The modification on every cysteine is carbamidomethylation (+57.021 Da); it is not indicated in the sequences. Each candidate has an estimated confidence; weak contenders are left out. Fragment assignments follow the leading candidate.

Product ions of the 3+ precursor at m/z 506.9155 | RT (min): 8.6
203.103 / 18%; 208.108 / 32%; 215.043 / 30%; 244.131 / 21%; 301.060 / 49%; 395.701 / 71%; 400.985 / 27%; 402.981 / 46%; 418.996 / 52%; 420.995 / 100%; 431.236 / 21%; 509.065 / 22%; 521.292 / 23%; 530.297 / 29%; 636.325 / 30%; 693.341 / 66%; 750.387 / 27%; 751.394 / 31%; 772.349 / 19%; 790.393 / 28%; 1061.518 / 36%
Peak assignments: 521.292 y4; 636.325 y5; 693.341 y6; 790.393 y7; 395.701 y7 2+; 1061.518 y10
Peptide: VDDKPSSPGDSSK(lac)K
Confidence in the match: 0.35
Next best: none
Neutral mass: 1517.725 Da

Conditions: The sample originates from Homo sapiens. Conditions of this sample: strain: HepG2; material: cells; health: hepatoblastoma; genotype: wild type; extract: lysine lactylation peptide enrichment (pan anti-Kla). Enzymatic digestion was performed using trypsin. Run on Q Exactive HF, fragmented with HCD.